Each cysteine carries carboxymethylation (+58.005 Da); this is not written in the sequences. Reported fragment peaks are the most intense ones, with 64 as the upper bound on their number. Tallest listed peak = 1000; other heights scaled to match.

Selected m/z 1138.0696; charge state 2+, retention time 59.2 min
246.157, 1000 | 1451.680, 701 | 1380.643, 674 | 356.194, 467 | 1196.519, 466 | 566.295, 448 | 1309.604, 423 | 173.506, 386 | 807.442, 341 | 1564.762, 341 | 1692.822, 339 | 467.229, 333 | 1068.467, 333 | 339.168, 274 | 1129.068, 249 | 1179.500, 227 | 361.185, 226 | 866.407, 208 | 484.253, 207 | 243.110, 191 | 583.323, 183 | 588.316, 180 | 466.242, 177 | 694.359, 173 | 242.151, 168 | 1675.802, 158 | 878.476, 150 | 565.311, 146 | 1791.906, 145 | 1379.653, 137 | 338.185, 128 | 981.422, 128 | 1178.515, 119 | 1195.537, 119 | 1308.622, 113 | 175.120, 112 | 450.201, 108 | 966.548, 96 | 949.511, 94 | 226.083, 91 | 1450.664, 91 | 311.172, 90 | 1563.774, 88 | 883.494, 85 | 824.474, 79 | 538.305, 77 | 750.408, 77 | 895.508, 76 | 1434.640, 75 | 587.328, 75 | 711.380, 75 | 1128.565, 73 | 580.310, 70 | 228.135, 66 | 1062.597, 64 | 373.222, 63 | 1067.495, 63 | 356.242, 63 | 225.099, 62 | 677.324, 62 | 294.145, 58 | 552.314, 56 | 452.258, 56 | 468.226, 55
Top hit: QNLQVQLAAIQSDYDNLN[Deamidated]AR - 0.99
PTMs: deamidation on N18
Matched intensity: 83%
Bond coverage: 16 of 19
Measured neutral mass: 2274.125 Da
Order not fixed by the main ion series: Q1-N2, Y14-D15, N16-L17
Explained peaks: y(1) (175.12), b(2)-H2O (225.10), b(2)-NH3 (226.08), internal NL (228.14), internal LQ (242.15), b(2) (243.11), y(2) (246.16), b(3)-H2O (338.19), b(3)-NH3 (339.17), b(3) (356.19), y(3) (361.19), b(4)-H2O (466.24), b(4)-NH3 (467.23), b(4) (484.25), b(5)-H2O (565.31), b(5)-NH3 (566.30), b(5) (583.32), y(5) (588.32), b(6)-NH3 (694.36), b(6) (711.38), b(7)-NH3 (807.44), b(7) (824.47), y(7) (866.41), b(8)-NH3 (878.48), b(8) (895.51), b(9)-NH3 (949.51), b(9) (966.55), y(8) (981.42), b(10)-NH3 (1062.60), y(9) (1068.47), p-H2O++ (1129.07), y(10)-H2O (1178.52), y(10)-NH3 (1179.50), y(10) (1196.52), y(11) (1309.60), y(12) (1380.64), y(13)-NH3 (1434.64), y(13) (1451.68), y(14) (1564.76), y(15)-NH3 (1675.80), y(15) (1692.82), y(16) (1791.91)

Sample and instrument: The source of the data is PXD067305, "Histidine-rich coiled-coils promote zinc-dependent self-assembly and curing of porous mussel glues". Species sampled: Mytilus edulis. The peptides come from proteins digested with trypsin. Tandem mass spectra were obtained on Orbitrap Fusion.